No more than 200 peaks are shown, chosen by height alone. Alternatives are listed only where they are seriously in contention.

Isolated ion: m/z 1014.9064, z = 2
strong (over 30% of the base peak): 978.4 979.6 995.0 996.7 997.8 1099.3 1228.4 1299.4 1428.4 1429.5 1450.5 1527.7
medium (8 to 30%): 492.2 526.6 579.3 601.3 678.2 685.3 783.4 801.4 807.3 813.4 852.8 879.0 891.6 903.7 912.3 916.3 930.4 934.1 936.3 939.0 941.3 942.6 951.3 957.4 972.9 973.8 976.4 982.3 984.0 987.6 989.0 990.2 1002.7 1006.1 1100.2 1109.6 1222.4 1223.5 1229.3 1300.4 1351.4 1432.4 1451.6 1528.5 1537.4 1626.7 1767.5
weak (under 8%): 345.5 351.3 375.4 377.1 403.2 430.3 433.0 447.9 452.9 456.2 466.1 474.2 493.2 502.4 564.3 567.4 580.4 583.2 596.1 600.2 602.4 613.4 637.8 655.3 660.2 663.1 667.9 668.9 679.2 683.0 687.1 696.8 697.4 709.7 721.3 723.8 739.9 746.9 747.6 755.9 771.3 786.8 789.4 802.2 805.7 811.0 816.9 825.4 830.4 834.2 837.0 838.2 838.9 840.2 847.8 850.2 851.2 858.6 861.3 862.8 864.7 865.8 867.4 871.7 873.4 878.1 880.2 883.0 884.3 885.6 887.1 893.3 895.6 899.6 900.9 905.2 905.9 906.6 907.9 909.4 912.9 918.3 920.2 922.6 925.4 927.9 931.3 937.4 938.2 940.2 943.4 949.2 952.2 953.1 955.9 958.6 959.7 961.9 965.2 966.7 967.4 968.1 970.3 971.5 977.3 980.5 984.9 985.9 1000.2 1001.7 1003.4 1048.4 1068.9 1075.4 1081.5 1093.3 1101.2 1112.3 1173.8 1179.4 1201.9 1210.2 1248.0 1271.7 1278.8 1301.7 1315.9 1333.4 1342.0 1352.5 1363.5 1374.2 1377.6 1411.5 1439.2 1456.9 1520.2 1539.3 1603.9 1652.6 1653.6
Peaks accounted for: 377.1 -> y3, 403.2 -> b4, 492.2 -> y4, 493.2 -> y4 13C, 579.3 -> y5, 580.4 -> y5 13C, 583.2 -> b6-H2O, 601.3 -> b6, 602.4 -> b6 13C, 678.2 -> y6, 679.2 -> y6 13C, 783.4 -> b8-H2O, 801.4 -> b8, 807.3 -> y7, 912.3 -> b9-H2O, 930.4 -> b9, 931.3 -> b9 13C, 936.3 -> y8, 937.4 -> y8 13C, 1006.1 -> precursor-H2O++, 1075.4 -> b10-H2O, 1093.3 -> b10, 1099.3 -> y9, 1100.2 -> y9 13C, 1222.4 -> b11, 1223.5 -> b11 13C, 1228.4 -> y10, 1229.3 -> y10 13C, 1299.4 -> y11, 1300.4 -> y11 13C, 1351.4 -> b12, 1352.5 -> b12 13C, 1428.4 -> y12, 1429.5 -> y12 13C, 1432.4 -> b13-H2O, 1450.5 -> b13, 1451.6 -> b13 13C, 1527.7 -> y13, 1528.5 -> y13 13C, 1537.4 -> b14, 1626.7 -> y14, 1652.6 -> b15, 1653.6 -> b15 13C, 1767.5 -> b16
Best match: GDDDVVEAEYEEVSDDDK
Match probability: 99%
Elemental formula: C82H121N19O41
Mass error: +0.7 ppm
Share of listed intensity explained: 41%
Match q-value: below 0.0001
Source protein: Chaperone protein DnaK (dnaK, A0AAC9QTZ0)
Protein positions: 594-611
Organism: Eubacterium limosum
Neutral mass: 2027.798 Da

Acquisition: The analysed material came from Eubacterium limosum. Conditions of this sample: strain: ATCC 8486; genome: CP019962.1; material: cells; treatment: gamma-butyrobetaine as growth substrate; dose: 50 mM; medium: defined anaerobic low salt medium. Protease: trypsin. Acquisition was done on Orbitrap Fusion. Fragment tolerance: 0.5 m/z.